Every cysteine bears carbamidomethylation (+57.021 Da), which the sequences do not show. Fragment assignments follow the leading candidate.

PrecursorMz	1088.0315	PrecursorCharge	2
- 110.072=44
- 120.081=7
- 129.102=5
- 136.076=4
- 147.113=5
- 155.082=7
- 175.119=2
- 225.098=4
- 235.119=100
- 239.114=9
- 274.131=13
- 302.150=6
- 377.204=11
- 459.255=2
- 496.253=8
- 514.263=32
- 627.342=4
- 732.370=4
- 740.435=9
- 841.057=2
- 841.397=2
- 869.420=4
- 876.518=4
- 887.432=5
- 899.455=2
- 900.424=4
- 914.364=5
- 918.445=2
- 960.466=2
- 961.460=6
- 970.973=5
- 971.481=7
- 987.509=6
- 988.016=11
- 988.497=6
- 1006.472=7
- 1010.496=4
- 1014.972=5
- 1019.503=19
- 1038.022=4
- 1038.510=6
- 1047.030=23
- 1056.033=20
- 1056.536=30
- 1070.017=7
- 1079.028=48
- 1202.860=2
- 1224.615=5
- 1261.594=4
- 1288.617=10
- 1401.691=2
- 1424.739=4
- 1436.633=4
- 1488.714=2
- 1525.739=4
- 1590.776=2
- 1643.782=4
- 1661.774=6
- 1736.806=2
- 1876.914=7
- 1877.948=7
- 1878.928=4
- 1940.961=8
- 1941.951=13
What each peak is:
110.072,immonium H
120.081,immonium F
129.102,y1-H2O+
147.113,y1+
155.082,internal-PG
235.119,b2+
239.114,internal-HT
274.131,b3-H2O+
302.150,internal-PGF
377.204,y3+
496.253,y4-H2O+
514.263,y4+
627.342,y5+
740.435,y6+
869.420,b8-H2O+
887.432,b8+
970.973,y17++
971.481,y17++ isotope
1006.472,b18-NH3++
1010.496,y18-H2O++
1014.972,b18++
1019.503,y18++
1056.033,precursor-CH4SO++
1056.536,precursor-CH4SO++ isotope
1079.028,precursor-H2O++
1224.615,y11-CH4SO+
1288.617,y11+
1401.691,y12+
1424.739,y13-CH4SO+
1488.714,y13+
1643.782,b15-H2O+
1661.774,b15+
1940.961,y17+
1941.951,y17+ isotope
Match: HPGFFTSIGQM[+15.9949]TDLIHTEK, probability 99%
Calculated mass: 2174.0466 Da
Intensity explained: 76%
Bond coverage: 10 of 18
Protein match: Prolyl 4-hydroxylase subunit alpha-1 (P4HA1, P13674)
Protein positions: 18-36
Taxon: Homo sapiens
Precursor neutral mass: 2174.048 Da

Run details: Derived from Homo sapiens. Experimental condition: material: cells; extract: HLA class I bound peptides (immunoprecipitation); fraction: SCX fraction 3. Fragmentation mode: HCD.